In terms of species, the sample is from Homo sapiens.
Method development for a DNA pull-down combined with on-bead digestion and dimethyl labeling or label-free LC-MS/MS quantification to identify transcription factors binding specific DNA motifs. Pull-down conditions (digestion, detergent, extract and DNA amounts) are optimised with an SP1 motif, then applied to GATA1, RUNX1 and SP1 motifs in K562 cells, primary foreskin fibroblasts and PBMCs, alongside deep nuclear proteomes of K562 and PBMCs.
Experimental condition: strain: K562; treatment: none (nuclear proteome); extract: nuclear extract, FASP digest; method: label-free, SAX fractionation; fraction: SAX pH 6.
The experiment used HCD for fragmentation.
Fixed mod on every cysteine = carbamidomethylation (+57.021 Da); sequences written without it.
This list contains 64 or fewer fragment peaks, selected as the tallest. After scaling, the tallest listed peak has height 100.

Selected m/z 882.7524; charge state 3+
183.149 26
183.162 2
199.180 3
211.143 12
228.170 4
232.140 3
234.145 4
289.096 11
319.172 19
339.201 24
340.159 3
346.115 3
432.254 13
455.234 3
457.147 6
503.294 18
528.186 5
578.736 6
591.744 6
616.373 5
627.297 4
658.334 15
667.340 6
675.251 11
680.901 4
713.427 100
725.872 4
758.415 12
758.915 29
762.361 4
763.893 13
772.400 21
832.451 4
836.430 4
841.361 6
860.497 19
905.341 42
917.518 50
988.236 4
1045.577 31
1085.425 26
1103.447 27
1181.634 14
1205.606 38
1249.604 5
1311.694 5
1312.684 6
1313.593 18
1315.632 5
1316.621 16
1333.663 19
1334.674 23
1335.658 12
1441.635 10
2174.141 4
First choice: M(ox)DQHFTEPTPIQCQGFPLALSGR (prob. 0.99)
Modified residues: oxidation on M1; Elemental formula: C115H176N32O36S2; Calculated monoisotopic mass: 2645.2366 Da; Share of listed intensity explained: 81%; Cleavages seen: 15 of 22; Observed mass: 2645.235 Da; Order taken from the database: M1-H4, T6-E7, P8-T9, P10-I11, G22-R23
Annotation:
183.149 26 int PI-28
183.162 2 none
199.180 3 none
211.143 12 int PI
228.170 4 none
232.140 3 y2
234.145 4 none
289.096 11 int QC
319.172 19 y3
339.201 24 int PIQ
340.159 3 none
346.115 3 int CQG
432.254 13 y4
455.234 3 none
457.147 6 none
503.294 18 y5
528.186 5 b4
578.736 6 none
591.744 6 b10-18^2
616.373 5 y6
627.297 4 none
658.334 15 y12-18^2
667.340 6 y12^2
675.251 11 b5
680.901 4 none
713.427 100 y7
725.872 4 none
758.415 12 none
758.915 29 none
762.361 4 none
763.893 13 y14-17^2
772.400 21 y14^2
832.451 4 none
836.430 4 none
841.361 6 none
860.497 19 y8
905.341 42 b7
917.518 50 y9
988.236 4 none
1045.577 31 y10
1085.425 26 b9-18
1103.447 27 b9
1181.634 14 none
1205.606 38 y11
1249.604 5 none
1311.694 5 none
1312.684 6 none
1313.593 18 b11
1315.632 5 y12-18
1316.621 16 y12-17
1333.663 19 y12
1334.674 23 y12 isotope
1335.658 12 none
1441.635 10 b12
2174.141 4 none